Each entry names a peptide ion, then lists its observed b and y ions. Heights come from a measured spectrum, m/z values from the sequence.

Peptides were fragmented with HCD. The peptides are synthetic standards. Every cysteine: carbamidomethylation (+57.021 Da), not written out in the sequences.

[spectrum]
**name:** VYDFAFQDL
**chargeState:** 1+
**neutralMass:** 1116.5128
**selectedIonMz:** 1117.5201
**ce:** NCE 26
132.10 | 6 y1 / 263.14 | 8 b2 / 375.19 | 28 y3 / 378.17 | 57 b3 / 522.26 | 48 y4 / 525.23 | 27 b4
593.29 | 18 y5 / 596.27 | 100 b5 / 740.36 | 12 y6 / 743.34 | 58 b6 / 855.39 | 6 y7 / 871.40 | 36 b7
986.43 | 41 b8

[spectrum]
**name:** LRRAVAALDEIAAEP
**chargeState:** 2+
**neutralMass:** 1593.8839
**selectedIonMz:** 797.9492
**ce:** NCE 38
116.07 | 18 y1 / 245.11 | 1 y2 / 270.19 | 1 b2 / 369.74 | 3 b7 2+ / 426.28 | 5 b8 2+ / 426.29 | 5 b3
483.80 | 100 b9 2+ / 548.32 | 79 b10 2+ / 604.86 | 28 b11 2+ / 640.38 | 48 b12 2+ / 675.90 | 24 b13 2+ / 738.47 | 1 b7
740.42 | 31 b14 2+ / 851.56 | 1 b8 / 966.58 | 9 b9 / 1095.63 | 2 b10 / 1208.71 | 1 b11 / 1279.75 | 2 b12
1325.71 | 1 y13 / 1350.79 | 2 b13

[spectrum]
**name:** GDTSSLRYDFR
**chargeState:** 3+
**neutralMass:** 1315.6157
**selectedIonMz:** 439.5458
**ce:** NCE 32
173.06 | 10 b2 / 175.12 | 11 y1 / 219.11 | 3 y3 2+ / 274.10 | 1 b3 / 322.19 | 100 y2 / 378.69 | 3 y5 2+
435.24 | 6 y6 2+ / 437.21 | 3 y3 / 478.75 | 22 y7 2+ / 522.27 | 29 y8 2+ / 572.79 | 22 y9 2+ / 600.28 | 5 y4
630.30 | 1 y10 2+ / 756.38 | 1 y5

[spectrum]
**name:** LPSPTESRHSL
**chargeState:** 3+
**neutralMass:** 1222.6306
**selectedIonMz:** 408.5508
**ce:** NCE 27
132.10 | 2 y1 / 211.14 | 7 b2 / 219.13 | 5 y2 / 298.18 | 1 b3 / 300.17 | 7 y5 2+ / 356.19 | 1 y3
415.21 | 4 y7 2+ / 463.74 | 100 y8 2+ / 507.25 | 66 y9 2+ / 546.78 | 9 b10 2+ / 555.78 | 75 y10 2+ / 599.33 | 7 y5
728.37 | 7 y6 / 829.42 | 11 y7 / 926.47 | 22 y8 / 1013.50 | 5 y9

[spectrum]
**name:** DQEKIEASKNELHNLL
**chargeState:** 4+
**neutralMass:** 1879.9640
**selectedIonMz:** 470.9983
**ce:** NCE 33
132.10 | 100 y1 / 244.09 | 44 b2 / 245.19 | 20 y2 / 372.18 | 3 b6 2+ / 373.14 | 14 b3 / 407.70 | 3 b7 2+
490.78 | 6 y8 2+ / 496.29 | 5 y4 / 501.23 | 5 b4 / 503.62 | 2 y13 3+ / 508.25 | 23 b13 3+ / 534.30 | 9 y9 2+
546.27 | 40 b14 3+ / 569.81 | 15 y10 2+ / 572.29 | 6 b10 2+ / 583.96 | 9 b15 3+ / 614.31 | 7 b5 / 634.34 | 10 y11 2+
636.81 | 4 b11 2+ / 690.88 | 4 y12 2+ / 693.35 | 9 b12 2+ / 738.41 | 3 y6 / 743.36 | 6 b6 / 761.88 | 8 b13 2+
814.39 | 3 b7 / 852.46 | 5 y7

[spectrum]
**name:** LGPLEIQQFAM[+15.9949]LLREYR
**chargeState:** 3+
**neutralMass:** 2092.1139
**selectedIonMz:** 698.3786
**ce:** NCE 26
171.11 | 10 b2 / 175.12 | 2 y1 / 268.17 | 15 b3 / 338.18 | 12 y2 / 381.25 | 6 b4 / 498.77 | 1 y7 2+
510.29 | 20 b5 / 534.29 | 5 y8 2+ / 607.82 | 8 y9 2+ / 671.85 | 22 y10 2+ / 735.88 | 65 y11 2+ / 751.43 | 2 b7
792.42 | 95 y12 2+ / 856.94 | 100 y13 2+ / 878.48 | 5 b15 2+ / 913.49 | 32 y14 2+ / 962.01 | 36 y15 2+ / 990.52 | 35 y16 2+

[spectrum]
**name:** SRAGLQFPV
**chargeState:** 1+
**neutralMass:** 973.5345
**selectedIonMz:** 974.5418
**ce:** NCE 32
215.14 | 100 y2 / 244.14 | 23 b2 / 315.18 | 18 b3 / 362.21 | 44 y3 / 372.20 | 9 b4 / 485.28 | 45 b5
613.34 | 71 b6 / 760.41 | 79 b7 / 857.46 | 19 b8

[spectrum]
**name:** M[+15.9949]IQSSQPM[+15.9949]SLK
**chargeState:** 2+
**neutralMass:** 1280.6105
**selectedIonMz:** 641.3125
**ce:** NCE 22
147.11 | 17 y1 / 260.20 | 5 y2 / 261.13 | 78 b2 / 347.23 | 12 y3 / 389.19 | 57 b3 / 476.22 | 17 b4
494.26 | 1 y4 / 511.25 | 21 y9 2+ / 563.25 | 7 b5 / 567.79 | 3 y10 2+ / 591.32 | 97 y5 / 691.31 | 31 b6
719.38 | 18 y6 / 806.41 | 30 y7 / 893.44 | 81 y8 / 935.40 | 5 b8 / 1021.50 | 100 y9 / 1134.58 | 4 y10
1135.51 | 11 b10

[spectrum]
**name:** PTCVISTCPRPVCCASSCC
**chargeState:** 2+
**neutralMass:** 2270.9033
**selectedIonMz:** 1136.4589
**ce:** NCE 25
339.08 | 38 y2 / 359.14 | 48 b3 / 458.21 | 100 b4 / 513.14 | 21 y4 / 571.29 | 74 b5 / 658.32 | 22 b6
919.40 | 20 b8 / 1037.41 | 18 y17 2+ / 1353.52 | 55 y11 / 1368.68 | 26 b12 / 1614.59 | 20 y13 / 1701.63 | 96 y14
1814.71 | 29 y15

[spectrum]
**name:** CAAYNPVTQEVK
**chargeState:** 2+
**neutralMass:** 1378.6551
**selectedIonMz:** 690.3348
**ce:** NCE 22
147.11 | 21 y1 / 232.08 | 42 b2 / 246.18 | 7 y2 / 303.11 | 73 b3 / 375.22 | 5 y3 / 466.18 | 30 b4
503.28 | 4 y4 / 574.80 | 4 y10 2+ / 580.22 | 34 b5 / 604.33 | 16 y5 / 800.45 | 100 y7 / 914.49 | 59 y8
1077.56 | 49 y9 / 1148.59 | 53 y10 / 1219.63 | 3 y11

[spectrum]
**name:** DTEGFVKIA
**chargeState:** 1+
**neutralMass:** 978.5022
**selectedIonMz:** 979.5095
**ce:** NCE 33
203.14 | 6 y2 / 217.08 | 27 b2 / 331.23 | 67 y3 / 346.12 | 15 b3 / 403.15 | 96 b4 / 430.30 | 16 y4
550.21 | 100 b5 / 577.37 | 2 y5 / 634.39 | 5 y6 / 649.28 | 35 b6 / 763.43 | 2 y7 / 777.38 | 4 b7
864.48 | 3 y8 / 890.46 | 47 b8

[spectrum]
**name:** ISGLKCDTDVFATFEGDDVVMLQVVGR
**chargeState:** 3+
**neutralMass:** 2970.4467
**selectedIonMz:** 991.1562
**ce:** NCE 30
175.12 | 86 y1 / 201.12 | 39 b2 / 232.14 | 61 y2 / 331.21 | 35 y3 / 430.28 | 41 y4 / 545.27 | 11 b10 2+
558.34 | 32 y5 / 671.42 | 46 y6 / 802.46 | 84 y7 / 901.53 | 100 y8 / 990.46 | 41 b9 / 1000.60 | 15 y9
1089.52 | 71 b10 / 1115.62 | 15 y10 / 1230.65 | 31 y11 / 1236.59 | 39 b11 / 1287.67 | 92 y12 / 1307.63 | 32 b12
1416.72 | 56 y13 / 1563.78 | 17 y14